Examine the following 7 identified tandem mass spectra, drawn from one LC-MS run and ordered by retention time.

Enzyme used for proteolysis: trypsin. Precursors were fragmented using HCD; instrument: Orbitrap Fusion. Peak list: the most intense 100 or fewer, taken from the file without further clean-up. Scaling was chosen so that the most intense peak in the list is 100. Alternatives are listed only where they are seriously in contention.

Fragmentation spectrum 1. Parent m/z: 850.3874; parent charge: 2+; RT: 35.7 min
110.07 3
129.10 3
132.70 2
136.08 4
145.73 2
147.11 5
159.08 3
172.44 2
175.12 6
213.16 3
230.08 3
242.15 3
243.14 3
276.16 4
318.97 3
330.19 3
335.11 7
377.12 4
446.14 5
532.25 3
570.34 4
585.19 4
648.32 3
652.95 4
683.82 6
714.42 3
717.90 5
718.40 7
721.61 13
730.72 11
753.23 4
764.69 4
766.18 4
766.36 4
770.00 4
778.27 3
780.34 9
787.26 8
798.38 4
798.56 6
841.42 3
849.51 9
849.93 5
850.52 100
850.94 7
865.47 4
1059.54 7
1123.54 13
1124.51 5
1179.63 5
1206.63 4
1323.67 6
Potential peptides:
1. NDM[Oxidation]SIEEM[Oxidation]ESLIEK, 90%
Explained peaks:
* 129.10 = y1-H2O
* 147.11 = y1
* 230.08 = b2
* 276.16 = y2
* 377.12 = b3
* 446.14 = b4-H2O
* 718.40 = y6
* 1059.54 = y9-CH4SO
* 1123.54 = y9
* 1323.67 = y11

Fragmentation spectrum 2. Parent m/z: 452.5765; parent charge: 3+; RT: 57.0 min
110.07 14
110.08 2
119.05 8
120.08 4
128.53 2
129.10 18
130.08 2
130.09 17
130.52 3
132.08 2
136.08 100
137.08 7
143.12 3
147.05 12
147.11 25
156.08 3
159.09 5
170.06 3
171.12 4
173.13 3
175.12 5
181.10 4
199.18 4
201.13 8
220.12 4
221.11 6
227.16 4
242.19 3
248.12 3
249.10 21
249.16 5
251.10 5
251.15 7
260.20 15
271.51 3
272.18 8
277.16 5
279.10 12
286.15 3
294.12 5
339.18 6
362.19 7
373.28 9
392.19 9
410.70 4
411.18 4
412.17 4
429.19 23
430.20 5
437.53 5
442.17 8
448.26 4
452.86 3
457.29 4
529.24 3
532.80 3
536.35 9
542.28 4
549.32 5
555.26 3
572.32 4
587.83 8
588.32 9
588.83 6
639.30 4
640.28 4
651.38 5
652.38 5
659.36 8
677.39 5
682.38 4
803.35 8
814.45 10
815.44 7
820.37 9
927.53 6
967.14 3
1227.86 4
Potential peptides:
1. YQHIYDYLIK, 99%
Explained peaks:
* 110.07 = imm(H)
* 129.10 = y1-H2O
* 130.09 = y1-NH3
* 136.08 = imm(Y)
* 137.08 = imm(Y) iso1
* 147.11 = y1
* 242.19 = y2-H2O
* 249.16 = internal IY-CO
* 251.10 = internal YD-CO
* 251.15 = internal HI
* 260.20 = y2
* 277.16 = internal IY
* 279.10 = internal YD
* 373.28 = y3
* 392.19 = internal IYD
* 411.18 = b3-H2O
* 412.17 = b3-NH3
* 429.19 = b3
* 430.20 = b3 iso1
* 442.17 = internal YDY
* 529.24 = internal HIYD
* 532.80 = y8^2+
* 536.35 = y4
* 542.28 = b4
* 555.26 = internal IYDY
* 587.83 = y9-H2O^2+
* 588.32 = y9-NH3^2+
* 588.83 = y9-NH3^2+ iso1
* 651.38 = y5
* 803.35 = b6-NH3
* 814.45 = y6
* 815.44 = y6 iso1
* 820.37 = b6
* 927.53 = y7

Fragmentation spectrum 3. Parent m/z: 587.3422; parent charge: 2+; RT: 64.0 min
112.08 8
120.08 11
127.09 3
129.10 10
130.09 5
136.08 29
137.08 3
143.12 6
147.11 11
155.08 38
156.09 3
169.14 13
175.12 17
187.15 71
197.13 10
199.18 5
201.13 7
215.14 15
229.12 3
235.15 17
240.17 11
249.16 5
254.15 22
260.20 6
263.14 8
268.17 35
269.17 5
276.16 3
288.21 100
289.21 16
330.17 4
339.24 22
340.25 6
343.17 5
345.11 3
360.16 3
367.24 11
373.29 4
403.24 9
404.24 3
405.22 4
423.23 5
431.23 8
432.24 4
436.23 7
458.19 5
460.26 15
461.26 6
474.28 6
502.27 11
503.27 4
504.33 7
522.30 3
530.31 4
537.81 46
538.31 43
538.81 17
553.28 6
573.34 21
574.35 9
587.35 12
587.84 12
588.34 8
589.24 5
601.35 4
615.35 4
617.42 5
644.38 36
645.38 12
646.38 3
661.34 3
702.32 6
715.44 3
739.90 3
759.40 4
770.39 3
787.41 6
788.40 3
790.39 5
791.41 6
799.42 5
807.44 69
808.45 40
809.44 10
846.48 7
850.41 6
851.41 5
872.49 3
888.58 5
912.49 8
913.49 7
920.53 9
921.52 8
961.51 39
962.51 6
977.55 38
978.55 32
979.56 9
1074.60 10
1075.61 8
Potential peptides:
1. VPGIYAIGDIR, 99%
Explained peaks:
* 127.09 = internal PG-CO
* 136.08 = imm(Y)
* 137.08 = imm(Y) iso1
* 155.08 = internal PG
* 156.09 = internal PG iso1
* 169.14 = a2
* 175.12 = y1
* 197.13 = b2
* 201.13 = internal DI-CO
* 229.12 = internal DI
* 254.15 = b3
* 268.17 = internal PGI
* 269.17 = internal PGI iso1
* 288.21 = y2
* 289.21 = y2 iso1
* 339.24 = a4
* 340.25 = a4 iso1
* 367.24 = b4
* 403.24 = y3
* 404.24 = y3 iso1
* 405.22 = internal GIYA
* 431.23 = internal PGIY
* 432.24 = internal PGIY iso1
* 460.26 = y4
* 461.26 = y4 iso1
* 502.27 = internal PGIYA
* 530.31 = b5
* 537.81 = y10^2+
* 538.31 = y10^2+ iso1
* 538.81 = y10^2+ iso2
* 573.34 = y5
* 574.35 = y5 iso1
* 587.35 = parent^2+
* 587.84 = parent^2+ iso1
* 588.34 = parent^2+ iso2
* 601.35 = b6
* 644.38 = y6
* 645.38 = y6 iso1
* 646.38 = y6 iso2
* 807.44 = y7
* 808.45 = y7 iso1
* 809.44 = y7 iso2
* 920.53 = y8
* 921.52 = y8 iso1
* 977.55 = y9
* 978.55 = y9 iso1
* 979.56 = y9 iso2
* 1074.60 = y10
* 1075.61 = y10 iso1

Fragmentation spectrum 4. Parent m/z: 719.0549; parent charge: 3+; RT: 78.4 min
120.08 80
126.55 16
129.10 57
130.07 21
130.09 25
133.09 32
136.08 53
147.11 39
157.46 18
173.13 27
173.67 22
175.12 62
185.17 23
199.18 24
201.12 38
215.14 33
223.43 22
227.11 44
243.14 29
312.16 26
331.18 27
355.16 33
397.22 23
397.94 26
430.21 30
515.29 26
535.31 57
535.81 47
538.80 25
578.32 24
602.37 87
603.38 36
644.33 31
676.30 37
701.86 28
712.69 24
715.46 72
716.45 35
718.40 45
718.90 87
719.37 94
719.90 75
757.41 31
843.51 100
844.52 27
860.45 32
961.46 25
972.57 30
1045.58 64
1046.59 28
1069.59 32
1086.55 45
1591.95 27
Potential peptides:
1. SADKIELVDDPEQINSLIR, 90%
Explained peaks:
* 175.12 = y1
* 355.16 = internal PEQ
* 515.29 = b5
* 535.31 = y9^2+
* 602.37 = y5
* 603.38 = y5 iso1
* 644.33 = b6
* 715.46 = y6
* 757.41 = b7
* 843.51 = y7
* 844.52 = y7 iso1
* 972.57 = y8
* 1069.59 = y9
* 1086.55 = b10

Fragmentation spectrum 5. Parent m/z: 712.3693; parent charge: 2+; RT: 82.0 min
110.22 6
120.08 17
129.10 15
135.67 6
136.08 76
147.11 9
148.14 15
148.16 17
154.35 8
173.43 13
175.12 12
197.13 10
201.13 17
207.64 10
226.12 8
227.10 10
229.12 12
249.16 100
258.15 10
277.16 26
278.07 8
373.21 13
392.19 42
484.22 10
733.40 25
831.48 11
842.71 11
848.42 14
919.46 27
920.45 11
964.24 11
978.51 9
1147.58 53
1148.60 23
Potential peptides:
1. YIDLADGWTIEK, 99%
Explained peaks:
* 129.10 = y1-H2O
* 136.08 = imm(Y)
* 147.11 = y1
* 201.13 = internal ID-CO
* 229.12 = internal ID
* 249.16 = a2
* 258.15 = y2-H2O
* 277.16 = b2
* 392.19 = b3
* 733.40 = y6
* 848.42 = y7
* 919.46 = y8
* 1147.58 = y10

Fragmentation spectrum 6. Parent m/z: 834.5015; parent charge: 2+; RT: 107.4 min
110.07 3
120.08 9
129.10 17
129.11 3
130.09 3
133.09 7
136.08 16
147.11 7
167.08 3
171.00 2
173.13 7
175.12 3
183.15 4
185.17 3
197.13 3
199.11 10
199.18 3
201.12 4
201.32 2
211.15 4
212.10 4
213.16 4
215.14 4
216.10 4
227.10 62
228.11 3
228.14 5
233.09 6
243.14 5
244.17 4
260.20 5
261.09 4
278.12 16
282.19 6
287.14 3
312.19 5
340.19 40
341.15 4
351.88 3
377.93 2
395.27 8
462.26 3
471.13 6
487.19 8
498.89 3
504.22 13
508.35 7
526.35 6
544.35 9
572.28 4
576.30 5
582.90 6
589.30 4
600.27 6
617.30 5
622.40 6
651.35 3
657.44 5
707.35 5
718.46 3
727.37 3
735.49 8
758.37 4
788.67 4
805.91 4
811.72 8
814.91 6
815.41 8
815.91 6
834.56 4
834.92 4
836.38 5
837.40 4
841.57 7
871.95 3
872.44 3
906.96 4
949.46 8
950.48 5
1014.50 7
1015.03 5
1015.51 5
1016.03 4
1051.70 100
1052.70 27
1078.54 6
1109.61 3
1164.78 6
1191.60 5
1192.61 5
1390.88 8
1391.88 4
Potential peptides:
1. YNPEIPIALINIVAK, 99%
Explained peaks:
* 129.10 = y1-H2O
* 130.09 = y1-NH3
* 136.08 = imm(Y)
* 147.11 = y1
* 201.12 = y2-NH3
* 261.09 = b2-NH3
* 278.12 = b2
* 282.19 = internal PIA
* 340.19 = internal PEI
* 341.15 = internal NPE
* 395.27 = internal IPIA
* 487.19 = b4-NH3
* 504.22 = b4
* 526.35 = y10^2+
* 544.35 = y5
* 582.90 = y11^2+
* 589.30 = a5
* 600.27 = b5-NH3
* 617.30 = b5
* 622.40 = internal PIALIN
* 657.44 = y6
* 841.57 = y8
* 1051.70 = y10
* 1052.70 = y10 iso1
* 1164.78 = y11
* 1390.88 = y13
* 1391.88 = y13 iso1

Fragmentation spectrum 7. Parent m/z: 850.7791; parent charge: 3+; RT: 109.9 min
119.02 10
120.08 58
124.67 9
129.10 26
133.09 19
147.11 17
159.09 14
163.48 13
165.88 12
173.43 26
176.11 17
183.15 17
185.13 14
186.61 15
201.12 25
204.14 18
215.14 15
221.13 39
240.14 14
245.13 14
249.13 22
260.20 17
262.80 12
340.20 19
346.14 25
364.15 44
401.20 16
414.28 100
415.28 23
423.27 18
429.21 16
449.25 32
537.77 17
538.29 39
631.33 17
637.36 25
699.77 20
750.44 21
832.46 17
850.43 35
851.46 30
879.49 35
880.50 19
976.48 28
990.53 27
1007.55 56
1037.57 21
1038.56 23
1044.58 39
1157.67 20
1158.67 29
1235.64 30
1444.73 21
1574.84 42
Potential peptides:
1. FTDIAGNKEPIEEVQELVDYLK, 99%
Explained peaks:
* 120.08 = imm(F)
* 129.10 = y1-H2O
* 147.11 = y1
* 185.13 = internal IA
* 221.13 = a2
* 249.13 = b2
* 260.20 = y2
* 346.14 = b3-H2O
* 364.15 = b3
* 423.27 = y3
* 429.21 = internal GNKE
* 538.29 = y4
* 637.36 = y5
* 750.44 = y6
* 879.49 = y7
* 880.50 = y7 iso1
* 976.48 = b9
* 990.53 = y8-NH3
* 1007.55 = y8
* 1037.57 = y18^2+
* 1235.64 = y10
* 1444.73 = b13
* 1574.84 = y13